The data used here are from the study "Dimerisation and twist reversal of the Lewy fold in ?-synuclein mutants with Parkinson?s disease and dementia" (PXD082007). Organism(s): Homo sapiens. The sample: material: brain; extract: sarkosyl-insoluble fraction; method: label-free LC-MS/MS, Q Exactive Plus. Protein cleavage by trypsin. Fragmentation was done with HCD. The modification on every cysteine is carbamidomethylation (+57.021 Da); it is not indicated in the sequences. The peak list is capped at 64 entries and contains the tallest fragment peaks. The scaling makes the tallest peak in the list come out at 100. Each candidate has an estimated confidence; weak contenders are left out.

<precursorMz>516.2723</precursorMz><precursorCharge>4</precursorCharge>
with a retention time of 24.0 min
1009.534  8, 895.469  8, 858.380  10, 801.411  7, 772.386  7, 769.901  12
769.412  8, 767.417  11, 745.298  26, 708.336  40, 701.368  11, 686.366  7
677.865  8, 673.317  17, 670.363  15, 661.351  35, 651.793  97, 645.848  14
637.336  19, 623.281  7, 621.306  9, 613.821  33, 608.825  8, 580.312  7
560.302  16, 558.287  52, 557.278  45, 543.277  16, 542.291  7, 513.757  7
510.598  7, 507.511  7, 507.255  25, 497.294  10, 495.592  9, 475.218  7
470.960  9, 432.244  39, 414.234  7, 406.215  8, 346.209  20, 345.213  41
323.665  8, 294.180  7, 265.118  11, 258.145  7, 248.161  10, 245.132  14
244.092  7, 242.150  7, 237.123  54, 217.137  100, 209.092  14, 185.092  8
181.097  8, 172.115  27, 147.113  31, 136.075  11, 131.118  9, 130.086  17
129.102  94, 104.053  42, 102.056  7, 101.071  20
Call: TYKNPSLRAQGGQTQSPTK [99%]
PTMs: none | Theoretical neutral mass: 2061.0603 Da | Error: -0.1 ppm | Bonds covered: 12 of 18 | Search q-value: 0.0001 | Species: Homo sapiens | Stretches of unproven order: T1-Y2, K3-N4, P5-S6, L7-Q10
Annotation:
* 129.102 = y1-H2O
* 237.123 = a2
* 345.213 = y3
* 432.244 = y4
* 661.351 = y6
* 147.113 = y1
* 507.255 = b4
* 101.071 = imm. Q
* 637.336 = b12++
* 130.086 = y1-NH3
* 560.302 = y5
* 543.277 = y5-NH3
* 769.901 = y15-NH3++
* 136.075 = imm. Y
* 265.118 = b2
* 701.368 = b13++
* 248.161 = y2
* 769.412 = y15-H2O++
* 406.215 = b11+++
* 608.825 = b11++
* 542.291 = y5-H2O
* 580.312 = b10++
* 686.366 = y13++
* 772.386 = y7-NH3
* 414.234 = y4-H2O
Probable second peptide in the scan: MLGGEEEKDPDAQK [z=3] - b2 245.132, y3 346.209, y5 558.287, y6 673.317, y7 801.411